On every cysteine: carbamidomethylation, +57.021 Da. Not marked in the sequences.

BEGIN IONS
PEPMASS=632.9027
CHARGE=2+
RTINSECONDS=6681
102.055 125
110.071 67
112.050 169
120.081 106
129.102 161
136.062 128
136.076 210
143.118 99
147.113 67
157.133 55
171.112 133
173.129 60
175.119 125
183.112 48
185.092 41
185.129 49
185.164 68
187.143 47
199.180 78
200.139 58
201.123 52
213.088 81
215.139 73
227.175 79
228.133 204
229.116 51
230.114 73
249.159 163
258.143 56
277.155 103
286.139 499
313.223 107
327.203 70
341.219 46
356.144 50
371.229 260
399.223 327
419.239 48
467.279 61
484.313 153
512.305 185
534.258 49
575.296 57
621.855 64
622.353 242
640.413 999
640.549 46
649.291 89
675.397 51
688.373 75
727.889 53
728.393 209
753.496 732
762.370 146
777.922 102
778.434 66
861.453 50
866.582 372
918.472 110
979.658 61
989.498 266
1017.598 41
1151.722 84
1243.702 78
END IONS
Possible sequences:
* IGDLILPIAAIR [fair]
* LGDLILPIAAIR [speculative]
Peaks accounted for (best match):
ion	m/z
y1	175.119
y6	640.413
y7	753.496
y8	866.582
y9	979.658
y11	1151.722
b2	171.112
b3	286.139
b4	399.223
b5	512.305
a2	143.118
a3	258.143
a4	371.229
a5	484.313
int IA-CO	157.133
int IA	185.129
int LI-CO	199.180
int DL-CO	201.123
int LI	227.175
int DL	229.116

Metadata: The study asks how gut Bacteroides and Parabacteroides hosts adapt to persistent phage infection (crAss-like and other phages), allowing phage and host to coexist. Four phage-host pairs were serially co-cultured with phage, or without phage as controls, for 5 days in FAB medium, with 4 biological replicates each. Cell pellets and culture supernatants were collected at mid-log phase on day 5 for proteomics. The protease used was trypsin. Acquired on Orbitrap Exploris 480 with HCD.